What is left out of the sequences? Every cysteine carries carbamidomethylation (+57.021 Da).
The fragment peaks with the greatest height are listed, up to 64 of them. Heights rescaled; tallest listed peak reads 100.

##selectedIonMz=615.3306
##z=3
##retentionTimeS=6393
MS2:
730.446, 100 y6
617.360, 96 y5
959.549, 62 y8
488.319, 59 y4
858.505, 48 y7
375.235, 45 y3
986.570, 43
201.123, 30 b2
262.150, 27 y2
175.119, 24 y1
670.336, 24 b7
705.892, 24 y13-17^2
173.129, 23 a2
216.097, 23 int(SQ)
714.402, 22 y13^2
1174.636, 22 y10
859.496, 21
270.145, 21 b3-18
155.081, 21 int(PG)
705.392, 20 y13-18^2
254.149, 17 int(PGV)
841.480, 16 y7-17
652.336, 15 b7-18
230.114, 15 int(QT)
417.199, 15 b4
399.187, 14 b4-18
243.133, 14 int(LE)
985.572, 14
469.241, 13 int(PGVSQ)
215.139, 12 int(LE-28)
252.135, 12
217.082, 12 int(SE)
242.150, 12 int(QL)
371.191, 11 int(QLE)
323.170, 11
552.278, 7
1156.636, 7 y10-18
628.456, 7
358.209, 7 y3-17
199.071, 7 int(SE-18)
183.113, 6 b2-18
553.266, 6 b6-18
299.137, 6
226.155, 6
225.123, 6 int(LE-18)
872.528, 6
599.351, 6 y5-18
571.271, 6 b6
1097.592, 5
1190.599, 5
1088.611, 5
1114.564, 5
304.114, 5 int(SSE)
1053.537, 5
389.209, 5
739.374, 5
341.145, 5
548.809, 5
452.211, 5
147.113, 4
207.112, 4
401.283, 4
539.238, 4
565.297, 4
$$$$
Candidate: LSSEPGVSQTQLEILSR (prob. 99%)
Modifications: none | Chemical formula: C78H134N22O29 | Precursor mass error: +0.7 ppm | Explained intensity: 82% | Bonds covered: 12 of 16 | Source protein: ASP external chaperone domain-containing protein (Bd0375, Q6MQT5) | Measured neutral mass: 1842.970 Da | Residues whose order the peaks leave open: L1-S2, S3-E4, P5-G6, S8-Q9

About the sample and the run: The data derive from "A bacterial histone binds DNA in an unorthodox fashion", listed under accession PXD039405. Conditions of this sample: organism: Bdellovibrio bacteriovorus; material: cells; extract: whole cell extract; method: Q Exactive, HCD, 120 min gradient. The proteins were cleaved with trypsin. Fragmentation was done with HCD.